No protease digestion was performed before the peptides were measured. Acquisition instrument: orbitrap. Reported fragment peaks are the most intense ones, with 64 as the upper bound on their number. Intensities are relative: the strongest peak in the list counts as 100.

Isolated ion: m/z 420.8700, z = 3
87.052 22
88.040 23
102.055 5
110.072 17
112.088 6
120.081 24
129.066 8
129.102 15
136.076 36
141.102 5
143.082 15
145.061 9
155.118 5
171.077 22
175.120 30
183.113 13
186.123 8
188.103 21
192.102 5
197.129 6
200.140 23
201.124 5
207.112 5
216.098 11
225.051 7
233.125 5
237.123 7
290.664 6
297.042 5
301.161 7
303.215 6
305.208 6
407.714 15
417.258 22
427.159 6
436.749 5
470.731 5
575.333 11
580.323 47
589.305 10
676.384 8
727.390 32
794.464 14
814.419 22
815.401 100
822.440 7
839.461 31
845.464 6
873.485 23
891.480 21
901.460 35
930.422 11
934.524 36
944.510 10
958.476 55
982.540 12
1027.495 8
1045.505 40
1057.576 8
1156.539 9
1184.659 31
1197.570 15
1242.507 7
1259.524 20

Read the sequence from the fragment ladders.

The precursor m/z of 420.8700 at charge 3+ translates to a neutral mass of 1259.588 Da.

y ladder as read from the C-terminus, with water plus a proton (19.018) as the base:
y1 175.120: +156.102 = R
y2 303.215: +128.095 = K
y3 417.258: +114.043 = N
y4 580.323: +163.065 = Y
y5 727.390: +147.067 = F
y6 814.419: +87.029 = S
y7 901.460: +87.041 = S
y8 958.476: +57.016 = G
y9 1045.505: +87.029 = S
Step from the final y ion to the whole peptide (MH+): 215.09 = a gap consistent with N + T, or Q + S

Reading, N- to C-terminus: (215.09 Da)SGSSFYNKR (unresolved stretches are given as masses).

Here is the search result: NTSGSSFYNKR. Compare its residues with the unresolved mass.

215.09 = NT (calculated 215.091)
Total: 1259.589 Da calculated, 1259.588 Da from the precursor.

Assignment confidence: almost certain, 99%
Fragment assignments: 958.476 -> y8; 580.323 -> y4; 1045.505 -> y9; 136.076 -> imm. Y; 901.460 -> y7; 727.390 -> y5; 175.120 -> y1; 120.081 -> imm. F; 814.419 -> y6; 417.258 -> y3; 188.103 -> a2; 407.714 -> y6(2+); 216.098 -> b2; 1027.495 -> y9-H2O; 303.215 -> y2; 290.664 -> y4(2+); 112.088 -> imm. R-NH3; 470.731 -> y8-H2O(2+)